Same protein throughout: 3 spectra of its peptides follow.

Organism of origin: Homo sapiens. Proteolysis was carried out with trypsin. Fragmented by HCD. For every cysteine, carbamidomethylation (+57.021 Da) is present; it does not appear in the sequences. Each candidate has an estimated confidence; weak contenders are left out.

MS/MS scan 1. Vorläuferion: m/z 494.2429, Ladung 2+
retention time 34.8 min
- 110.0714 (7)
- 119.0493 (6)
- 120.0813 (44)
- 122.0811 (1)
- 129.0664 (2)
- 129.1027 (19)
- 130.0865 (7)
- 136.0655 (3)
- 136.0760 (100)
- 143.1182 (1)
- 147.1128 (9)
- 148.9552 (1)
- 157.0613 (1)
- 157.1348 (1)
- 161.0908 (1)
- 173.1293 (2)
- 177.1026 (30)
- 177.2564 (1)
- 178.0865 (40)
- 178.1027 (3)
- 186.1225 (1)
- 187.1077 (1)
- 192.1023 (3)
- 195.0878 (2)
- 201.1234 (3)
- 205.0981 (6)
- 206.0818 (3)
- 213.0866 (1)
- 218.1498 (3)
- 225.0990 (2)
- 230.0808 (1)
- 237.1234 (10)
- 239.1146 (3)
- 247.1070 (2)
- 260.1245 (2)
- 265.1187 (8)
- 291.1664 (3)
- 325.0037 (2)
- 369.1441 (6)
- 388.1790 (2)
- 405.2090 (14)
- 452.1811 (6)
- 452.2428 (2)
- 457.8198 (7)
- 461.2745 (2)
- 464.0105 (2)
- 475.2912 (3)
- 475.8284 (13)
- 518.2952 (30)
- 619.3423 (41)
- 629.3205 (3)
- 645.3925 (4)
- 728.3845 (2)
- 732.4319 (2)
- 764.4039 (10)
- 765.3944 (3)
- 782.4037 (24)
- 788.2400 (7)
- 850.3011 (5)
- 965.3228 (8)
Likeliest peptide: (ac)-YYTLNGSK [0.99]
Ions assigned: y1 at 147.1128; y3 at 291.1664; y4 at 405.2090; y5 at 518.2952; y6 at 619.3423; y7 at 782.4037; b1 at 206.0818; b2 at 369.1441; y1-H2O at 129.1027; y1-NH3 at 130.0865; y4-NH3 at 388.1790; b3-H2O at 452.1811; a1 at 178.0865; internal YT-CO at 237.1234; internal YT-H2O at 247.1070; internal YT at 265.1187; imm. Y at 136.0760

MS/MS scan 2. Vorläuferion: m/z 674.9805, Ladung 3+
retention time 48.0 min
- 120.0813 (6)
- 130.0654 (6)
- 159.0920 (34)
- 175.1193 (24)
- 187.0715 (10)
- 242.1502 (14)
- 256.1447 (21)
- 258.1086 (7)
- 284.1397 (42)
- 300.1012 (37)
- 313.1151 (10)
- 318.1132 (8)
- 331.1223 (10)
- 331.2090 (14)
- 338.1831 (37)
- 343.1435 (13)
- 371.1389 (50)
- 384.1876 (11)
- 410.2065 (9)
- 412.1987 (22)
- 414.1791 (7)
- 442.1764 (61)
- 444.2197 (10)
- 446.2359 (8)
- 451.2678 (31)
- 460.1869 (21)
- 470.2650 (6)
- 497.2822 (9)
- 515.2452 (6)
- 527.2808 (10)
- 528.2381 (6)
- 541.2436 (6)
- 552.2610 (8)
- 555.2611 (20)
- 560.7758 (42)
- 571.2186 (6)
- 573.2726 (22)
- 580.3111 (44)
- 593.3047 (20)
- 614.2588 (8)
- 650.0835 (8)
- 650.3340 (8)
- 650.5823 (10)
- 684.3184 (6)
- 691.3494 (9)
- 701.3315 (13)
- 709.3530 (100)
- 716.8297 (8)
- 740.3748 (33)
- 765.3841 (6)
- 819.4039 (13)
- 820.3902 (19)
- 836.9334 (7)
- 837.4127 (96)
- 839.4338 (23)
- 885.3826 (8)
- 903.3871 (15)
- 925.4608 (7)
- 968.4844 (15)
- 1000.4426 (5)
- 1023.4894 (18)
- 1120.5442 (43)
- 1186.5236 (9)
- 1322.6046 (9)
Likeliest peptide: EGMAALQSDPWQQ(deam)ELYR [0.99]
Ions assigned: y1 at 175.1193; y2 at 338.1831; y3 at 451.2678; y4 at 580.3111; y5 at 709.3530; y6 at 837.4127; y7 at 1023.4894; y8 at 1120.5442; y8^2 at 560.7758; y10 at 1322.6046; b2 at 187.0715; b3 at 318.1132; b5 at 460.1869; b6 at 573.2726; b7 at 701.3315; b9 at 903.3871; b10 at 1000.4426; b11 at 1186.5236; y5-H2O at 691.3494; y6-H2O at 819.4039; y6-NH3 at 820.3902; y6-H2O^2 at 410.2065; y8-NH3^2 at 552.2610; y11-H2O^2 at 716.8297; b3-H2O at 300.1012; b4-H2O at 371.1389; b5-H2O at 442.1764; b6-H2O at 555.2611; b9-H2O at 885.3826; internal LQ at 242.1502; internal PW-CO at 256.1447; internal QQ(deam) at 258.1086; internal PW at 284.1397; internal PWQ at 412.1987; internal PWQQ(deam) at 541.2436; imm. W at 159.0920

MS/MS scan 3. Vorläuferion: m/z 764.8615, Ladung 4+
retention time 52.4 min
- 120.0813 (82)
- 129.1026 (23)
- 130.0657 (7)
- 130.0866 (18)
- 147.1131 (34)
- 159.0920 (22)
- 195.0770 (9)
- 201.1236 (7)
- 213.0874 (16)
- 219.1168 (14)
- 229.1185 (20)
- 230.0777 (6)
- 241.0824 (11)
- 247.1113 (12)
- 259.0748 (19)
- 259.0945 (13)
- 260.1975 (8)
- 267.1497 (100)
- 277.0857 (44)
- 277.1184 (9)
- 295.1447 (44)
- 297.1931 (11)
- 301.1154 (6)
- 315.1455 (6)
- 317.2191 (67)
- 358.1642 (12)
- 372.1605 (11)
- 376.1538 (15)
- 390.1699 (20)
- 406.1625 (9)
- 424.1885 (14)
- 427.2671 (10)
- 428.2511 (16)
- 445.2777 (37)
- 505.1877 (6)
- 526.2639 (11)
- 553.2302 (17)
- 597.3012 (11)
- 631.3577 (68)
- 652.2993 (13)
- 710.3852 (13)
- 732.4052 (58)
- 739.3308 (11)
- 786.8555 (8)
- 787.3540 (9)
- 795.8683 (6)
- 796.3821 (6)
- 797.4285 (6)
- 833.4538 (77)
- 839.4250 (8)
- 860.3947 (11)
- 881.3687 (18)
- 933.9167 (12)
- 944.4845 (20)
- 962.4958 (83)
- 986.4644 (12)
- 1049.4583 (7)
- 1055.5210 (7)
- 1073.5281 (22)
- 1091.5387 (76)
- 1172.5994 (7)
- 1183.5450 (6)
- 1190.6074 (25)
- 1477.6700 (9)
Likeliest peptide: FFEEVNDPAKNDALEM(ox)VEETTWQGLK [0.99]
Ions assigned: y1 at 147.1131; y2 at 260.1975; y3 at 317.2191; y4 at 445.2777; y5 at 631.3577; y6 at 732.4052; y7 at 833.4538; y8 at 962.4958; y9 at 1091.5387; y10 at 1190.6074; b2 at 295.1447; b3 at 424.1885; b4 at 553.2302; b5 at 652.2993; b7 at 881.3687; b9 at 1049.4583; b13 at 1477.6700; b13^2 at 739.3308; b15^2 at 860.3947; b16^2 at 933.9167; y1-H2O at 129.1026; y1-NH3 at 130.0866; y4-H2O at 427.2671; y4-NH3 at 428.2511; y8-H2O at 944.4845; y9-H2O at 1073.5281; y10-H2O at 1172.5994; a2 at 267.1497; internal EV-CO at 201.1236; internal DP at 213.0874; internal M(ox)V-CO at 219.1168; internal EV at 229.1185; internal ND at 230.0777; internal EE-H2O at 241.0824; internal M(ox)V at 247.1113; internal EM(ox)-H2O at 259.0748; internal EE at 259.0945; internal EM(ox) at 277.0857; internal FE at 277.1184; internal PAK at 297.1931; internal NDA at 301.1154; internal WQ at 315.1455; internal EEV at 358.1642; internal LEM(ox)-H2O at 372.1605; internal EM(ox)V at 376.1538; internal LEM(ox) at 390.1699; internal FEE at 406.1625; internal PAKND at 526.2639; internal PAKNDA at 597.3012; imm. F at 120.0813; imm. W at 159.0920

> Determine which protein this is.
Very long-chain specific acyl-CoA dehydrogenase, mitochondrial (ACADVL, P49748).

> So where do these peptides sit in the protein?
FFEEVNDPAKNDALEMVEETTWQGLK (112-137), YYTLNGSK (240-247), EGMAALQSDPWQQELYR (616-632).

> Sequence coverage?
51/655 residues (8%).